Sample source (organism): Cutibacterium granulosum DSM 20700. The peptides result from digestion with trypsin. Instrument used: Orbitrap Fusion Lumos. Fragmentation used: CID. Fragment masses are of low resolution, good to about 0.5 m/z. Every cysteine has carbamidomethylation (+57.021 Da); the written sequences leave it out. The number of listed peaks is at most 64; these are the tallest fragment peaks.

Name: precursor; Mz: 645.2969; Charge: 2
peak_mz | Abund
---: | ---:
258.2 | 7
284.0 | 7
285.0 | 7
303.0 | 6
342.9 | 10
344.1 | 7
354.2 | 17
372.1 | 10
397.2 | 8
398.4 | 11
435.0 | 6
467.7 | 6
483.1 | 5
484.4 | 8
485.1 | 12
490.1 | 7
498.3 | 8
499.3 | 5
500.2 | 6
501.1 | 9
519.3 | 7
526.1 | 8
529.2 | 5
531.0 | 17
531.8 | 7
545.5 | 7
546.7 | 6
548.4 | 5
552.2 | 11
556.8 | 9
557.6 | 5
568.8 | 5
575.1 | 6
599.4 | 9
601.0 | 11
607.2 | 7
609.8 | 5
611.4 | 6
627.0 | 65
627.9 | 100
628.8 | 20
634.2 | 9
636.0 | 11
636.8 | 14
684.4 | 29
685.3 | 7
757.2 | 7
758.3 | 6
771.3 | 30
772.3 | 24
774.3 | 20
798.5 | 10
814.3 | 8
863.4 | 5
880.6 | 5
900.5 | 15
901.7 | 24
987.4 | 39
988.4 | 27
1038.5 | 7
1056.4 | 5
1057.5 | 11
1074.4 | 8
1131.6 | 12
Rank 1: ASGSSESSVTYSK
Confidence: firm, 99%
Elemental formula: C52H84N14O24 | Precursor mass error: +0.7 ppm | Bond coverage: 10 of 12 | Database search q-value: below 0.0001 | Precursor neutral mass: 1288.579 Da
Fragment assignments: 342.9 y6++ | 397.2 y3 | 498.3 y4 | 519.3 b6 | 601.0 y12-H2O++ | 609.8 y12++ | 684.4 y6 | 685.3 y6 M+1 | 771.3 y7 | 774.3 b9-H2O | 900.5 y8 | 987.4 y9 | 988.4 y9 M+1 | 1038.5 b11-H2O | 1056.4 b11 | 1057.5 y10-NH3 | 1074.4 y10 | 1131.6 y11